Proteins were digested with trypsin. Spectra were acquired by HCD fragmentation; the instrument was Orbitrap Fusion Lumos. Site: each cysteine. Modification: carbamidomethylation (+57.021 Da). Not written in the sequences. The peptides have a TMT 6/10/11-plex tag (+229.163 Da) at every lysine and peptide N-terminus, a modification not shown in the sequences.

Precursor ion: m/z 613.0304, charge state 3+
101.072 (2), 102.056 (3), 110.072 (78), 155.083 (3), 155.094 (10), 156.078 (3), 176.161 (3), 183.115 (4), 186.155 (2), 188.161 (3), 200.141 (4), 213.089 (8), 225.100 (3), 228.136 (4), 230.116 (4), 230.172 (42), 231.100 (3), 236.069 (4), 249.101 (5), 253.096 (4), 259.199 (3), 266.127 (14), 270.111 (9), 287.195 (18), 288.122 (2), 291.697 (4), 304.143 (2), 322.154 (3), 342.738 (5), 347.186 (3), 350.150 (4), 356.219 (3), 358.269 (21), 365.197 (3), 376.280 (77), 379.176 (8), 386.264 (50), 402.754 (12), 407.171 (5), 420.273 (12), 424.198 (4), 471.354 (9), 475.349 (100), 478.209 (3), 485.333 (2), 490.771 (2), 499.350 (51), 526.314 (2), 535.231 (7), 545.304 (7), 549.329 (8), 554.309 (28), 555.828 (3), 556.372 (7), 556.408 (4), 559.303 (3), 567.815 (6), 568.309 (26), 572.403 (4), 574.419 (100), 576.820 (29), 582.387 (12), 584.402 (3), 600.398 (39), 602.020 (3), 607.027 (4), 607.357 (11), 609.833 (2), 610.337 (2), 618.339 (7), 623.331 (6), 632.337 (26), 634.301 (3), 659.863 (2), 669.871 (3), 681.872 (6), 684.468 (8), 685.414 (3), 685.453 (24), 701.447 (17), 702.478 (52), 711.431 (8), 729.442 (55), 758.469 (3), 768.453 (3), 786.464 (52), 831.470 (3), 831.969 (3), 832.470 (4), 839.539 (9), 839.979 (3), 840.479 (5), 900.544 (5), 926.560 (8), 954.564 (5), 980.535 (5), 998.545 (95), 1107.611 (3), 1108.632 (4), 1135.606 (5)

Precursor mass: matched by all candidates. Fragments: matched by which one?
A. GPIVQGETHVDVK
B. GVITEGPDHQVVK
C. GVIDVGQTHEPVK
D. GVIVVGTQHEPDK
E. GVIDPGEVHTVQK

Answer: B, GVITEGPDHQVVK. In terms of matched b and y ions, the counts are 4 for A, 21 for B, 9 for C, 5 for D and 7 for E.

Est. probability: 99%
Marked peaks: 475.349 (y2); 574.419 (y3); 998.545 (b8); 110.072 (H immonium); 376.280 (y1); 729.442 (b5); 702.478 (y4); 786.464 (b6); 499.350 (b3); 386.264 (b2); 230.172 (cleaved tag); 600.398 (b4); 632.337 (b10^2); 568.309 (b9^2); 685.453 (y4-NH3); 358.269 (a2); 287.195 (b1); 701.447 (a5); 266.127 (internal HQ); 582.387 (b4-H2O); 420.273 (y5^2); 607.357 (parent-NH3^3); 270.111 (internal GPD); 839.539 (y5); 471.354 (a3); 213.089 (internal PD); 684.468 (y4-H2O); 711.431 (b5-H2O); 681.872 (b11^2); 623.331 (b10-H2O^2); 980.535 (b8-H2O); 954.564 (y6); 1135.606 (b9); 407.171 (internal GPDH); 228.136 (internal QV); 200.141 (internal QV-CO); 556.408 (y3-H2O); 572.403 (a4); 607.027 (parent-H2O^3); 1108.632 (y8); 350.150 (internal PDH); 253.096 (internal DH); 225.100 (internal DH-CO); 365.197 (internal HQV); 231.100 (internal TE); 768.453 (b6-H2O); 478.209 (internal PDHQ); 155.083 (internal GP); 259.199 (a1); 102.056 (E immonium); 559.303 (b9-H2O^2); 669.871 (y10^2); 1107.611 (a9); 758.469 (a6); 526.314 (y7^2); 101.072 (Q immonium); 610.337 (y9-H2O^2); 288.122 (internal TEG)